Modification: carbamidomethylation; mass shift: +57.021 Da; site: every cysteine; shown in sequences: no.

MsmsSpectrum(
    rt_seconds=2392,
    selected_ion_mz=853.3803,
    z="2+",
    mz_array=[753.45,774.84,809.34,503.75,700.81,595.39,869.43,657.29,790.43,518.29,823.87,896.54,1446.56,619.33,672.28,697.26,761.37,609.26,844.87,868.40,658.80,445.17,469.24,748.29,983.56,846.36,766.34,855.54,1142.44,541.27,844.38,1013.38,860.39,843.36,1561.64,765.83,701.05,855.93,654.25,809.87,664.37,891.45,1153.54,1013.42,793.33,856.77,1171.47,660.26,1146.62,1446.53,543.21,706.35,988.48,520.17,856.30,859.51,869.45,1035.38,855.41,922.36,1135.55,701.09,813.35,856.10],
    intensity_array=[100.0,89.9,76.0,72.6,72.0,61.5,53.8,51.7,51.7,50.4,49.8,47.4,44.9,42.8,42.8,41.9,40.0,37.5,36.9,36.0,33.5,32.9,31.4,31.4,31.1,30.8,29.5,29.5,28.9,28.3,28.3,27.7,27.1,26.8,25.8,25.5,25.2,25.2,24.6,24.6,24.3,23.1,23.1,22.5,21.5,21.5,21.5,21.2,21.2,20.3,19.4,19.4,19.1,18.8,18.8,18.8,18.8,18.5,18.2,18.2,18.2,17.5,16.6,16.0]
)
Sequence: SAFSCFHYSTEEIK
Match confidence: confident, 99%
Alternatives: none close
Modified residues: only the fixed ones
Mass error: +0.4 ppm
Cleavages seen: 9 of 13
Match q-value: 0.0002
Organism: Homo sapiens
Order not fixed by the main ion series: A2-F3, Y8-S9, I13-K14
Peak assignments:
y8²⁺: 503.75
y11²⁺: 700.81
y7: 869.43
y10²⁺: 657.29
y4: 518.29
b12: 1446.56
y5: 619.33
precursor-NH3²⁺: 844.87
y12-NH3²⁺ isotope: 766.34
precursor-H2O²⁺: 844.38
y12-NH3²⁺: 765.83
y13²⁺: 809.87
y9: 1153.54
y8-H2O: 988.48
y9-H2O: 1135.55

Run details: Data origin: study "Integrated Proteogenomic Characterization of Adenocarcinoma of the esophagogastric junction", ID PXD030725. Sample source (organism): Homo sapiens. Recorded for this sample: material: esophagogastric junction tissue. The sample was digested using trypsin. Mass spectrometer: autoflex.